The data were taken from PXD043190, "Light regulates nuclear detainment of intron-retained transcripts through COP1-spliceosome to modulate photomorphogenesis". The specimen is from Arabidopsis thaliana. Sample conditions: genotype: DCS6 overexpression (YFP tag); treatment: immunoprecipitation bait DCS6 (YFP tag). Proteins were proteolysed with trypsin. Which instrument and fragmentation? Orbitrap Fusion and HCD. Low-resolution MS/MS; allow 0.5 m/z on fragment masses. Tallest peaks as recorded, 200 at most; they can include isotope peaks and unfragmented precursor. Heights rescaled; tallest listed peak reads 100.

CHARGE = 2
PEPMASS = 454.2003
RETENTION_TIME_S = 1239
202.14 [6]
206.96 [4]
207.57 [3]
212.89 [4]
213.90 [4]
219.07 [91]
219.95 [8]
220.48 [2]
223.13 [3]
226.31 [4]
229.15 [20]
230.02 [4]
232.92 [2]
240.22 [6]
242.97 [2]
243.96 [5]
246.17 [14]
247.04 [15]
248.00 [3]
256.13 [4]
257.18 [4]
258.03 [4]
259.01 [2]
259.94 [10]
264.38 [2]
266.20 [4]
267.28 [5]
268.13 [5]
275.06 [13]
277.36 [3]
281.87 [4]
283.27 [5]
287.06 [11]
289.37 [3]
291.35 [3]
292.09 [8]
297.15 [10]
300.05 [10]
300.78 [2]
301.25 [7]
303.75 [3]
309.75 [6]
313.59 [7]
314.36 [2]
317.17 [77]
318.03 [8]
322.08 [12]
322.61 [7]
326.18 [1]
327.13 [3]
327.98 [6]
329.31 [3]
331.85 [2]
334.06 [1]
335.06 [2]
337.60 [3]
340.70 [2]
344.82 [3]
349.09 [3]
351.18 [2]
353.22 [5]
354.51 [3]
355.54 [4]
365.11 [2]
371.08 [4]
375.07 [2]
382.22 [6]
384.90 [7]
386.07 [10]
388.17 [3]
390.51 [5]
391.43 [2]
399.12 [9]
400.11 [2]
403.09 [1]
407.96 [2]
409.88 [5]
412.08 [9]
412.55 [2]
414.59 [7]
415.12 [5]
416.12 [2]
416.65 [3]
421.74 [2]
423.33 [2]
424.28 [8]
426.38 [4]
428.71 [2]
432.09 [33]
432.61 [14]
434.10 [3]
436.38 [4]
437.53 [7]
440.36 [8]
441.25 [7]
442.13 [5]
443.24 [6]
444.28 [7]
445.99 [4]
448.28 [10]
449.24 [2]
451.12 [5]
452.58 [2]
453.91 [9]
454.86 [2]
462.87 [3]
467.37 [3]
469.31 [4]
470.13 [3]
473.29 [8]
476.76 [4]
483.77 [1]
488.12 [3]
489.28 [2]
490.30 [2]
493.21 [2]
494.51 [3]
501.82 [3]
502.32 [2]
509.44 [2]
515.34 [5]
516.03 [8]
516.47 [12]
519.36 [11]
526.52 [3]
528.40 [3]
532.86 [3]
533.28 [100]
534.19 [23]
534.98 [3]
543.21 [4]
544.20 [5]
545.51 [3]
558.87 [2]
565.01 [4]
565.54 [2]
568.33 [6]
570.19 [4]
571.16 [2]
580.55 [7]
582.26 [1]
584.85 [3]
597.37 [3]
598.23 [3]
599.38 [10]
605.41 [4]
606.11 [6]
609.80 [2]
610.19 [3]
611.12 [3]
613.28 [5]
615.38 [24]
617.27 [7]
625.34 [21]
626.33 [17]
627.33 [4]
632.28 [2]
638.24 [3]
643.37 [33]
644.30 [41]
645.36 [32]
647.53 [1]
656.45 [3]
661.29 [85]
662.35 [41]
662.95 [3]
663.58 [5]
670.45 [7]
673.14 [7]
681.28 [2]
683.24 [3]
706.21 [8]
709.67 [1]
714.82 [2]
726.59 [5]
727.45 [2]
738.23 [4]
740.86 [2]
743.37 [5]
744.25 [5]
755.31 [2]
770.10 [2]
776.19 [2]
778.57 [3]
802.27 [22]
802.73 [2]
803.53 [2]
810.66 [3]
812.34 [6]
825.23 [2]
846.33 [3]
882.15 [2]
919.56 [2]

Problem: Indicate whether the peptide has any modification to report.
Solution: None to report.

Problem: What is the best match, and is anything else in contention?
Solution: DMQTDAAR
Reliability: highly likely, 95%
Could also be: none in contention

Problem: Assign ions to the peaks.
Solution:
219.07 → a2
229.15 → y2-NH3 or b2-H2O
246.17 → y2
247.04 → b2
317.17 → y3
432.09 → y4
533.28 → y5
534.19 → y5 M+1
644.30 → y6-NH3 or b6-H2O
661.29 → y6
662.35 → y6 M+1

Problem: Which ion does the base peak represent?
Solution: m/z 533.28 represents y5, namely the last 5 residues (TDAAR), charge 1+.

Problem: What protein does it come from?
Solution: Transmembrane 9 superfamily member 9 (TMN9, Q9C5N2), residues 192 to 199.

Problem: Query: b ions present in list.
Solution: b2.

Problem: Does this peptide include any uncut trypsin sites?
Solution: No missed cleavages.